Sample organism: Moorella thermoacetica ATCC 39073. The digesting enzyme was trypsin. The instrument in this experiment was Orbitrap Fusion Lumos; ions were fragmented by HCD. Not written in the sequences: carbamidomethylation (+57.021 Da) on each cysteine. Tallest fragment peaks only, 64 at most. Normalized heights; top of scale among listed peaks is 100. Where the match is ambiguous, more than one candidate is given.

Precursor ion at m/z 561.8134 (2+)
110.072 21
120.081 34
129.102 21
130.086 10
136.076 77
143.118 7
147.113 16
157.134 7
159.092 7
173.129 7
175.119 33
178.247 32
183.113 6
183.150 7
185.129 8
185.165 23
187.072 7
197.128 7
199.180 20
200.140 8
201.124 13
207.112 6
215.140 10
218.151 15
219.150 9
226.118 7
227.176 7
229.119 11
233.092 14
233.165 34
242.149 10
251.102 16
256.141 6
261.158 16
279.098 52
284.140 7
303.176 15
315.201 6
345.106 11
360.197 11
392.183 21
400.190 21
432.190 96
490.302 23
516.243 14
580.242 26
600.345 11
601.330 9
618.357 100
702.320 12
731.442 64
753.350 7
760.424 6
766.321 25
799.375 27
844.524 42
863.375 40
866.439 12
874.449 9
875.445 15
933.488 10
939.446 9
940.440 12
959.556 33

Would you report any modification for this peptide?
None.

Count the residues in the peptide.
9 residues in total.

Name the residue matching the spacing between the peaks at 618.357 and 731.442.
Gap: 113.085 | Match: leucine or isoleucine (L/I) | Residue mass: 113.084

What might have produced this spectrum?
YDLIQTTIR
Match probability: 0.99
Lower-ranked matches: none found

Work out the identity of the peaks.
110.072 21 unknown
120.081 34 unknown
129.102 21 unknown
130.086 10 unknown
136.076 77 imm(Y)
143.118 7 unknown
147.113 16 unknown
157.134 7 unknown
159.092 7 unknown
173.129 7 unknown
175.119 33 y1
178.247 32 unknown
183.113 6 unknown
183.150 7 unknown
185.129 8 unknown
185.165 23 unknown
187.072 7 unknown
197.128 7 unknown
199.180 20 unknown
200.140 8 unknown
201.124 13 unknown
207.112 6 unknown
215.140 10 unknown
218.151 15 unknown
219.150 9 unknown
226.118 7 unknown
227.176 7 unknown
229.119 11 unknown
233.092 14 unknown
233.165 34 unknown
242.149 10 unknown
251.102 16 a2
256.141 6 unknown
261.158 16 unknown
279.098 52 b2
284.140 7 unknown
303.176 15 unknown
315.201 6 unknown
345.106 11 unknown
360.197 11 unknown
392.183 21 b3
400.190 21 unknown
432.190 96 unknown
490.302 23 y4
516.243 14 unknown
580.242 26 unknown
600.345 11 y5-H2O
601.330 9 y5-NH3
618.357 100 y5
702.320 12 unknown
731.442 64 y6
753.350 7 unknown
760.424 6 unknown
766.321 25 unknown
799.375 27 unknown
844.524 42 y7
863.375 40 unknown
866.439 12 unknown
874.449 9 unknown
875.445 15 unknown
933.488 10 unknown
939.446 9 unknown
940.440 12 unknown
959.556 33 y8

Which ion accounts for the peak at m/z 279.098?
At m/z 279.098 the ion is b2, which denotes the first 2 residues (YD), charge 1+.

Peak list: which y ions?
y1, y4, y5, y6, y7 and y8.

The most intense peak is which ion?
m/z: 618.357 | Ion: y5 | Description: the last 5 residues (QTTIR), charge 1+